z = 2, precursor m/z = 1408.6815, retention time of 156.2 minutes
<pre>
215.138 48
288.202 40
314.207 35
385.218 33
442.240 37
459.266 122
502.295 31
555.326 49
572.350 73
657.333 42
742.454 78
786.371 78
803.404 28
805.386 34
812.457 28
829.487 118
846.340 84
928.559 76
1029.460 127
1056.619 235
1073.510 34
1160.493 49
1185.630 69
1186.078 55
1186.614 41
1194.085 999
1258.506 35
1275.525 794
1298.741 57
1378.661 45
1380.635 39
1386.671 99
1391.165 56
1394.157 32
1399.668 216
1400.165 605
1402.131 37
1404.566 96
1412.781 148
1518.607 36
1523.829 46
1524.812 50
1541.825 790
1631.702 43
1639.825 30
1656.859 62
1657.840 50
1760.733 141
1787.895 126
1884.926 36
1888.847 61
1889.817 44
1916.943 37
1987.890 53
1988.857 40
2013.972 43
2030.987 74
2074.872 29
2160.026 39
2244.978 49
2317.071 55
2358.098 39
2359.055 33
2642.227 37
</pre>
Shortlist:
* VTNDARENEMDENLEQVSGIIGNLR, 0.99
Mods: none | Error: +2.8 ppm | Matched intensity: 84% | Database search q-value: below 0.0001 | Stretches of unproven order: V1-D4, A5-R6, G19-I20, G22-N23
Explained peaks:
<pre>
215.138 48 (unknown)
288.202 40 (y2)
314.207 35 (unknown)
385.218 33 (y3-17)
442.240 37 (y4-17)
459.266 122 (y4)
502.295 31 (unknown)
555.326 49 (y5-17)
572.350 73 (y5)
657.333 42 (b6)
742.454 78 (y7)
786.371 78 (b7)
803.404 28 (unknown)
805.386 34 (unknown)
812.457 28 (y8-17)
829.487 118 (y8)
846.340 84 (unknown)
928.559 76 (y9)
1029.460 127 (b9)
1056.619 235 (y10)
1073.510 34 (unknown)
1160.493 49 (b10)
1185.630 69 (unknown)
1186.078 55 (unknown)
1186.614 41 (unknown)
1194.085 999 (y21^2)
1258.506 35 (b11-17)
1275.525 794 (b11)
1298.741 57 (y12)
1378.661 45 (unknown)
1380.635 39 (unknown)
1386.671 99 (unknown)
1391.165 56 (unknown)
1394.157 32 (unknown)
1399.668 216 (p-18^2)
1400.165 605 (p-17^2)
1402.131 37 (unknown)
1404.566 96 (b12)
1412.781 148 (y13)
1518.607 36 (b13)
1523.829 46 (y14-18)
1524.812 50 (y14-17)
1541.825 790 (y14)
1631.702 43 (b14)
1639.825 30 (y15-17)
1656.859 62 (y15)
1657.840 50 (unknown)
1760.733 141 (b15)
1787.895 126 (y16)
1884.926 36 (unknown)
1888.847 61 (unknown)
1889.817 44 (unknown)
1916.943 37 (y17)
1987.890 53 (b17)
1988.857 40 (unknown)
2013.972 43 (y18-17)
2030.987 74 (y18)
2074.872 29 (b18)
2160.026 39 (y19)
2244.978 49 (b20)
2317.071 55 (unknown)
2358.098 39 (b21)
2359.055 33 (unknown)
2642.227 37 (b24)
</pre>

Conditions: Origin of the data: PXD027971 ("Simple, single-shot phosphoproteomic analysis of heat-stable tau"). Species listed for the study: Macaca mulatta and Rattus norvegicus. Recorded for this sample: material: dorsolateral prefrontal cortex; time: 25.3 years of age; age group: aged; extract: heat-stable fraction, total lysate (unenriched). The protease used was trypsin. The experiment used Q Exactive as its mass spectrometer.